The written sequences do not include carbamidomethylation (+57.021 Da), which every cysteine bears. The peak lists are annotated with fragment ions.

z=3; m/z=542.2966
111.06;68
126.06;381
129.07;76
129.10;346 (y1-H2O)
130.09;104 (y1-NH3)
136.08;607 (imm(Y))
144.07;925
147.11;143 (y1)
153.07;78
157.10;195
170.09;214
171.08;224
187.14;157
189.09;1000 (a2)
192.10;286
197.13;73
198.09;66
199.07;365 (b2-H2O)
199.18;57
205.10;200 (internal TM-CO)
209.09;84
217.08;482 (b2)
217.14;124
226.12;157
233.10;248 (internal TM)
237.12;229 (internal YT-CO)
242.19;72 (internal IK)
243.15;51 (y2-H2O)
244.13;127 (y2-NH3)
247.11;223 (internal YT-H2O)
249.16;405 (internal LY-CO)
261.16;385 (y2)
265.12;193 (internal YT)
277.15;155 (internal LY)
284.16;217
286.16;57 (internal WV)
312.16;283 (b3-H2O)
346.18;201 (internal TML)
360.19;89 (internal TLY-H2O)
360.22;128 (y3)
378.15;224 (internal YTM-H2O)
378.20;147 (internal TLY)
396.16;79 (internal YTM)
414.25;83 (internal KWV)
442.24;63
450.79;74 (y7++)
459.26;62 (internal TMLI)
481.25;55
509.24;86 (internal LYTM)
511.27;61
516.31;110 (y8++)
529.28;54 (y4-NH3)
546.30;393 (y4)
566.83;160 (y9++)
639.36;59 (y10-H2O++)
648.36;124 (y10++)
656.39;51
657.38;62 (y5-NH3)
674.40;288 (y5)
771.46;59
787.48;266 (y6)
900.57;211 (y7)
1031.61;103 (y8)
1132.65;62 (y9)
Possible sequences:
#1 DTLYTMLIKWVNK, very strong
Modifications: none
Monoisotopic mass: 1623.8695 Da
Precursor mass error: -0.9 ppm
Matched intensity: 70%
Bond coverage: 11 of 12
Protein: Tumor necrosis factor receptor superfamily member 10B (TNFRSF10B, O14763)
Taxon: Homo sapiens
Precursor neutral mass: 1623.868 Da
Order not fixed by the main ion series: D1-T2

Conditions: The biological source of the sample is Homo sapiens. For digestion, trypsin was used. The spectra were recorded with HCD fragmentation.